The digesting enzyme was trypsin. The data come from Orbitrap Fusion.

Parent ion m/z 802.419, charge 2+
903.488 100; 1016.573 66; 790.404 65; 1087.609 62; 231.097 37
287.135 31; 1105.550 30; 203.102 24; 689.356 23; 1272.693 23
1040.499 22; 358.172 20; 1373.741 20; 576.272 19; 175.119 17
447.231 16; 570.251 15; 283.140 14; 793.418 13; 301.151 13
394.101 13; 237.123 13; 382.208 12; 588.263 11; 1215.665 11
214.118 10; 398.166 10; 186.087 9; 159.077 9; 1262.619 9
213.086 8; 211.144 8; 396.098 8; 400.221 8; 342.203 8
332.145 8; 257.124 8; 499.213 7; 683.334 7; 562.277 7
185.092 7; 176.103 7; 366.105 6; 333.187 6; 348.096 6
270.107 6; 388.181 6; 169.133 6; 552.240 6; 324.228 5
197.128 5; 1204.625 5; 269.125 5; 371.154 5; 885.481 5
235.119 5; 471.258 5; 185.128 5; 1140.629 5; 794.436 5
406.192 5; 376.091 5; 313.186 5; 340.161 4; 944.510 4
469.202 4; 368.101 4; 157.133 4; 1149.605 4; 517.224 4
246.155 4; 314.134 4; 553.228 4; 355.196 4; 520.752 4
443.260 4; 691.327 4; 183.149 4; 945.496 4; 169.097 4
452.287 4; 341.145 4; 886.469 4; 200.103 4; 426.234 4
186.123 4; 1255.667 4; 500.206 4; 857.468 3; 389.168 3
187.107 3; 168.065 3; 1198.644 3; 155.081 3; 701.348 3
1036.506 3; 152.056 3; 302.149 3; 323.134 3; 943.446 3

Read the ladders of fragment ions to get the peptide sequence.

The precursor is at m/z 802.419, its charge is 2+, and its neutral mass is 1602.823 Da.

y-ion ladder, read starting at the C-terminus, from H2O plus a proton (19.018):
y1 175.119: +156.101 = R
y2 246.155: +71.036 = A
y3 333.187: +87.032 = S
y4 447.231: +114.044 = N
y5 576.272: +129.041 = E
y6 689.356: +113.084 = L/I
y7 790.404: +101.048 = T
y8 903.488: +113.084 = L/I
y9 1016.573: +113.085 = L/I
y10 1087.609: +71.036 = A
y11 1215.665: +128.056 = Q
y12 1272.693: +57.028 = G
y13 1373.741: +101.048 = T
The whole peptide (MH+) lies 230.09 above the last y ion, matching possibly E + T, or M + V

b fragments, read from the N-terminus, starting with one proton (1.007):
b2 231.097: +230.090 = possibly E + T, or M + V
b3 332.145: +101.048 = T
b4 389.168: +57.023 = G
b5 517.224: +128.056 = Q
b6 588.263: +71.039 = A
b7 701.348: +113.085 = L/I

Putting the steps together: (230.090 Da)TGQALLTLENSAR. This is not a full sequence. L = Leu or Ile.

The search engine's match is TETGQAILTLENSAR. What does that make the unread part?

230.090 Da is TE, whose residues add up to 230.090.
The whole peptide comes to 1602.821 Da, against 1602.823 measured.

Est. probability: 0.99
Matched peaks: 157.133 is AI-CO internal, 159.077 is TG internal, 175.119 is y1, 185.128 is AI internal, 186.087 is GQ internal, 200.103 is QA internal, 203.102 is a2, 213.086 is b2-H2O, 231.097 is b2, 246.155 is y2, 257.124 is GQA internal, 269.125 is TGQ-H2O internal, 287.135 is TGQ internal, 313.186 is QAI internal, 314.134 is b3-H2O, 332.145 is b3, 333.187 is y3, 358.172 is TGQA internal, 371.154 is b4-H2O, 389.168 is b4, 447.231 is y4, 499.213 is b5-H2O, 517.224 is b5, 570.251 is b6-H2O, 576.272 is y5, 588.263 is b6, 683.334 is b7-H2O, 689.356 is y6, 701.348 is b7, 790.404 is y7, 793.418 is parent-H2O++, 885.481 is y8-H2O, 886.469 is y8-NH3, 903.488 is y8, 1016.573 is y9, 1087.609 is y10, 1198.644 is y11-NH3, 1215.665 is y11, 1255.667 is y12-NH3, 1272.693 is y12, 1373.741 is y13